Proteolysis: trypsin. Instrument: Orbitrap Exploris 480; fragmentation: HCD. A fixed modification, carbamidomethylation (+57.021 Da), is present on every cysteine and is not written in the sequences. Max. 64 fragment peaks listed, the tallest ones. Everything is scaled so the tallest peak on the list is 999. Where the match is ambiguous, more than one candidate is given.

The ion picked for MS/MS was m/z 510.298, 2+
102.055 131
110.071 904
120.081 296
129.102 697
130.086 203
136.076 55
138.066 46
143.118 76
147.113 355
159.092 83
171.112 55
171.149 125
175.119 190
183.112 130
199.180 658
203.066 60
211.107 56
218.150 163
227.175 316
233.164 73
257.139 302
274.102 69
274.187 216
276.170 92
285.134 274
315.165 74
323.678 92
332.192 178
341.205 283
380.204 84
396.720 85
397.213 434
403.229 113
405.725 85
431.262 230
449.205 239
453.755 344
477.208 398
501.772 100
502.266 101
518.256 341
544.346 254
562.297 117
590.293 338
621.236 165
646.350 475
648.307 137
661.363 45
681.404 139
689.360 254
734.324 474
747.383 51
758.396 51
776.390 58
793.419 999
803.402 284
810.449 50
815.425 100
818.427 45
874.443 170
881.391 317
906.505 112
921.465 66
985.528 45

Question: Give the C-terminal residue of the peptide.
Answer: That is arginine (R).

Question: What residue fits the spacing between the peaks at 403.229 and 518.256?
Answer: With a residue mass of 115.027, aspartate (D) matches the gap of 115.027.

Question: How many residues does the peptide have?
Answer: Peptide length = 8 residues.

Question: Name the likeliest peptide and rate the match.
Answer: LLFKDEVR (0.99)

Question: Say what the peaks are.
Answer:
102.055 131 imm. E
110.071 904 ?
120.081 296 imm. F
129.102 697 ?
130.086 203 ?
136.076 55 ?
138.066 46 ?
143.118 76 ?
147.113 355 ?
159.092 83 ?
171.112 55 ?
171.149 125 ?
175.119 190 y1
183.112 130 ?
199.180 658 a2
203.066 60 ?
211.107 56 ?
218.150 163 ?
227.175 316 b2
233.164 73 ?
257.139 302 ?
274.102 69 ?
274.187 216 y2
276.170 92 ?
285.134 274 ?
315.165 74 y5-NH3++
323.678 92 y5++
332.192 178 ?
341.205 283 ?
380.204 84 ?
396.720 85 ?
397.213 434 y6++
403.229 113 y3
405.725 85 ?
431.262 230 ?
449.205 239 ?
453.755 344 y7++
477.208 398 ?
501.772 100 ?
502.266 101 ?
518.256 341 y4
544.346 254 ?
562.297 117 ?
590.293 338 ?
621.236 165 ?
646.350 475 y5
648.307 137 ?
661.363 45 ?
681.404 139 ?
689.360 254 ?
734.324 474 ?
747.383 51 ?
758.396 51 ?
776.390 58 y6-NH3
793.419 999 y6
803.402 284 ?
810.449 50 ?
815.425 100 ?
818.427 45 ?
874.443 170 ?
881.391 317 ?
906.505 112 y7
921.465 66 ?
985.528 45 ?

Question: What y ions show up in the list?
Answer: y1, y2, y3, y4, y5, y6 and y7.

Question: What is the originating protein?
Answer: GMP synthase [glutamine-hydrolyzing] 1 (guaA1, Q89ZV6, Bacteroides thetaiotaomicron), residues 360 to 367; the same sequence is also encoded elsewhere (other genes: 4).

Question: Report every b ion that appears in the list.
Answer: b2.